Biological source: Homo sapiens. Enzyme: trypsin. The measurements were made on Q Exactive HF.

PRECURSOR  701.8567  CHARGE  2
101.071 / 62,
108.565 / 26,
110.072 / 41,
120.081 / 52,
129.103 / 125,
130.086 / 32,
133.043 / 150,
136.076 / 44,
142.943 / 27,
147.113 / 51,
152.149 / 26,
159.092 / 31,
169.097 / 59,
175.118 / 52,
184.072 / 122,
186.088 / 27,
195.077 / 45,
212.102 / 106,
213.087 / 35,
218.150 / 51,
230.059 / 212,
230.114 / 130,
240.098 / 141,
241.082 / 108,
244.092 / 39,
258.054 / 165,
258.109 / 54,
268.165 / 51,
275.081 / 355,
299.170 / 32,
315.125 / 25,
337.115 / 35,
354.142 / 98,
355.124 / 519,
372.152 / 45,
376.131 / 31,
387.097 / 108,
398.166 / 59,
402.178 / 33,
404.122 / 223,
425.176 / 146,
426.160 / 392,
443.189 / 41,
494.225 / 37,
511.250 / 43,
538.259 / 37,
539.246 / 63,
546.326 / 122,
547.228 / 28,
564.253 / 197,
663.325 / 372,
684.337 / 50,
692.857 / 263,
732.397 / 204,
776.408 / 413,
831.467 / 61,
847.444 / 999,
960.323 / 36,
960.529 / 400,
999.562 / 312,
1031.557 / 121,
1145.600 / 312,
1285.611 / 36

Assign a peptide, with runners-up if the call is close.
QENALAIVNSGMR (high, 99%)

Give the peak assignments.
* 175.118 = y1 +R
* 564.253 = y5
* 663.325 = y6 +V
* 776.408 = y7 +I
* 847.444 = y8 +A
* 960.529 = y9 +L
* 1031.557 = y10 +A
* 1145.600 = y11 +N
* 258.109 = b2 +QE
* 372.152 = b3 +N
* 443.189 = b4 +A
* 547.228 = y5-NH3
* 240.098 = b2-H2O
* 241.082 = b2-NH3
* 354.142 = b3-H2O
* 355.124 = b3-NH3
* 425.176 = b4-H2O
* 426.160 = b4-NH3
* 538.259 = b5-H2O
* 539.246 = b5-NH3
* 101.071 = a1
* 230.114 = a2
* 692.857 = p-H2O²⁺
* 186.088 = NA internal
* 244.092 = EN internal
* 299.170 = NAL internal
Probable second peptide in the scan: C[Carbamidomethyl]NEPAVWSQLAK, 2+, precursor 701.84. Ions: y1 147.113, y2 218.150, b2 275.081, b3 404.122, y5 546.326, y7 831.467, y9 999.562